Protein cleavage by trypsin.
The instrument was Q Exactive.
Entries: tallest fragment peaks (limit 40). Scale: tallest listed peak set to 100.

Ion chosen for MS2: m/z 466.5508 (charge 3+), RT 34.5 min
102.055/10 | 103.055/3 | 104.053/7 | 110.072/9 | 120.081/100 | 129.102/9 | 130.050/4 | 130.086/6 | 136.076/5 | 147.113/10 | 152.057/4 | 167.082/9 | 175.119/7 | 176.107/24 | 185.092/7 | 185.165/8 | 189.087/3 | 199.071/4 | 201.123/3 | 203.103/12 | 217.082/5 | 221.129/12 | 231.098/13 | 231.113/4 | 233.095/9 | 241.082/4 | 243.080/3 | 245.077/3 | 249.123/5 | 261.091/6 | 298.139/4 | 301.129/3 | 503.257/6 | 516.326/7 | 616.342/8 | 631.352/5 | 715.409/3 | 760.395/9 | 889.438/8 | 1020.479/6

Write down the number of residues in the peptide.
11 residues long.

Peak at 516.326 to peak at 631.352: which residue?
The interval measures 115.026 and matches aspartate (D), residue mass 115.027.

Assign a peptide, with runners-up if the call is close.
FTEMEEDNRVK, 99%

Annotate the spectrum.
102.055  imm(E)
104.053  imm(M)
120.081  imm(F)
129.102  y1-H2O
130.086  y1-NH3
147.113  y1
203.103  internal TE-CO
217.082  internal ED-CO
221.129  a2
231.098  internal TE
231.113  b2-H2O
233.095  internal EM-CO
243.080  internal EM-H2O
245.077  internal ED
249.123  b2
261.091  internal EM
516.326  y4
631.352  y5
760.395  y6
889.438  y7
1020.479  y8

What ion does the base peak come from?
m/z 120.081 represents imm(F), namely the immonium ion of phenylalanine.

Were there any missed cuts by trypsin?
After R9; 1 in total.

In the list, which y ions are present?
y1, y4, y5, y6, y7 and y8.

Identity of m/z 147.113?
That peak, m/z 147.113, is y1: the last residue (K), charge 1+.